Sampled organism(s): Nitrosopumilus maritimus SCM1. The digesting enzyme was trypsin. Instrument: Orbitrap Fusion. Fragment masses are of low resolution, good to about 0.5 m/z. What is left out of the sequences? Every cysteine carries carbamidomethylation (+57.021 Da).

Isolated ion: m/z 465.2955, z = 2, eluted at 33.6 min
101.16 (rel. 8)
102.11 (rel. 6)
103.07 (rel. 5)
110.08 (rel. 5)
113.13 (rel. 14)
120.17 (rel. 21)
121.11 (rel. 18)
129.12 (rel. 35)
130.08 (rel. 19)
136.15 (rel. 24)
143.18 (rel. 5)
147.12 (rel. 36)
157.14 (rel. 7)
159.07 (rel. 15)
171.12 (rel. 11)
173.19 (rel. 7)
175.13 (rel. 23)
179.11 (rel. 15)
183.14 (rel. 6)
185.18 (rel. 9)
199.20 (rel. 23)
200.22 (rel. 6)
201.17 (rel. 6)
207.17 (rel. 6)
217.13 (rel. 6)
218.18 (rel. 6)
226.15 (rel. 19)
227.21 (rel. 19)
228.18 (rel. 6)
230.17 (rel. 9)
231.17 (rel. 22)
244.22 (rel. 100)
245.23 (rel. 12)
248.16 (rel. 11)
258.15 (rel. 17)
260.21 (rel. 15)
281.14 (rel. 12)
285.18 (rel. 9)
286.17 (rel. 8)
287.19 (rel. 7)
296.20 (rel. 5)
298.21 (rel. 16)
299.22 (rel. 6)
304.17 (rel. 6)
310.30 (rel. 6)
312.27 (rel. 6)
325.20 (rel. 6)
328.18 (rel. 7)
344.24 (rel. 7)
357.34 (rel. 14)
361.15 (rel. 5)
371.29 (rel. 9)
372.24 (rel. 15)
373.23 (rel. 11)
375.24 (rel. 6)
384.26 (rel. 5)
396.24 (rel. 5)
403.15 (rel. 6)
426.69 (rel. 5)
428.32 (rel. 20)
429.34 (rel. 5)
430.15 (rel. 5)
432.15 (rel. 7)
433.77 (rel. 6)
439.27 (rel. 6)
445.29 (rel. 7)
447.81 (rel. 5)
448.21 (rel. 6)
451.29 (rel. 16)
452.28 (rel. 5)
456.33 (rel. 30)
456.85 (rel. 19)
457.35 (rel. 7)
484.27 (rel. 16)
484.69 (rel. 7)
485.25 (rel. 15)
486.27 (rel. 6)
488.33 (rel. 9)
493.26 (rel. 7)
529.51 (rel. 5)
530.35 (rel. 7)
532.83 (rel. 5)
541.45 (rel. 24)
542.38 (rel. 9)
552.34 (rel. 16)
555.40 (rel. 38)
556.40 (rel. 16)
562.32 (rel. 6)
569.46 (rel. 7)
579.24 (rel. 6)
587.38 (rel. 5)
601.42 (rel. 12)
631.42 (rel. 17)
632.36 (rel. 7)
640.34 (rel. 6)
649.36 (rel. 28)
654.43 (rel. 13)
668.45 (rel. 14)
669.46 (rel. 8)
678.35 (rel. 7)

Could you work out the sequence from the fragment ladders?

Converting the precursor at m/z 465.2955 (2+) to neutral mass gives 928.576 Da.

Starting from water plus a proton (19.018), the y series reads from the C-terminus:
y1 147.12: +128.10 = K/Q
y2 244.22: +97.10 = P
y3 357.34: +113.12 = L/I
y4 428.32: +70.98 = A
y5 541.45: +113.13 = L/I
y6 654.43: +112.98 = L/I
Mass difference, last y ion to MH+: 275.15 = a gap, perhaps C(+57.02) + D, or F + K/Q, or K/Q + M(+15.99)

Reading, N- to C-terminus: {275.15}LLALP(K/Q) (unresolved stretches are given as masses). I and L are not distinguished.

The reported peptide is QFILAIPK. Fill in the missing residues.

QF accounts for the 275.15 gap (calc. 275.127).
The whole peptide comes to 928.575 Da, against 928.576 measured.

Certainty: 99%
Explained peaks:
101.16,a(1)
120.17,immonium F
129.12,y(1)-H2O
147.12,y(1)
226.15,y(2)-H2O
244.22,y(2)
248.16,a(2)
258.15,b(2)-H2O
357.34,y(3)
371.29,b(3)-H2O
372.24,b(3)-NH3
428.32,y(4)
429.34,y(4) iso1
456.33,p-H2O²⁺
484.27,b(4)-H2O
541.45,y(5)
542.38,y(5) iso1
555.40,b(5)-H2O
654.43,y(6)
668.45,b(6)-H2O